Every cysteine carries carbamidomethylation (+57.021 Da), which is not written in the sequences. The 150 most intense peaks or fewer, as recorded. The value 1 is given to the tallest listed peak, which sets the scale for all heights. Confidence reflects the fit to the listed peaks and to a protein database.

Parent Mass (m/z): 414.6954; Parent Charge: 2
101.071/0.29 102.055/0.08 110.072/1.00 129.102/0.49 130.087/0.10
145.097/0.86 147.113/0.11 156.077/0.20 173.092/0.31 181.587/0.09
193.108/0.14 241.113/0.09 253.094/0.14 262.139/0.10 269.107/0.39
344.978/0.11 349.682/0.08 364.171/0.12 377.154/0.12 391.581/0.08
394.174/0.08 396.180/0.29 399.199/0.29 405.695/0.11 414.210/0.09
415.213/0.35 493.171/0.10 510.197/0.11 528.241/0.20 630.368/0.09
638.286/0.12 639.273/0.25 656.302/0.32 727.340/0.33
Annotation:
147.113  y1
262.139  y2
399.199  y3
528.241  y4
656.302  y5
727.340  y6
364.171  y6^2
173.092  b2
129.102  y1-18
130.087  y1-17
638.286  y5-18
639.273  y5-17
145.097  a2
405.695  p-18^2
253.094  HD internal
510.197  QEHD internal
101.071  Q immonium
102.055  E immonium
110.072  H immonium
First choice: TAQEHDK [99%]
Chemical formula: C33H53N11O14
Calculated mass: 827.3773 Da
Precursor mass error: -1.3 ppm
Explained intensity: 70%
Bonds covered: 6 of 6
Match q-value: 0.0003
Protein match: Vacuolar protein sorting-associated protein VTA1 homolog (VTA1, Q9NP79)
Organism: Homo sapiens

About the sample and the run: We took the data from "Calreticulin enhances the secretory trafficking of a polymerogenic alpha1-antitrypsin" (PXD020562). The analysed material came from Homo sapiens. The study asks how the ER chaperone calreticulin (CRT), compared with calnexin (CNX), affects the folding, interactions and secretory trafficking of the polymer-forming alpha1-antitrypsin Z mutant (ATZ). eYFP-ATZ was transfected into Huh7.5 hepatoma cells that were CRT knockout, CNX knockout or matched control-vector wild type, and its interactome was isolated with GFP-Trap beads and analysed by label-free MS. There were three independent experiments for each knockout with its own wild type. Conditions of this sample: strain: Huh7.5; material: hepatoma cells; treatment: transfected with eYFP-ATZ; extract: GFP-Trap pull-down of eYFP-ATZ. The protease used was trypsin. The method of fragmentation was HCD.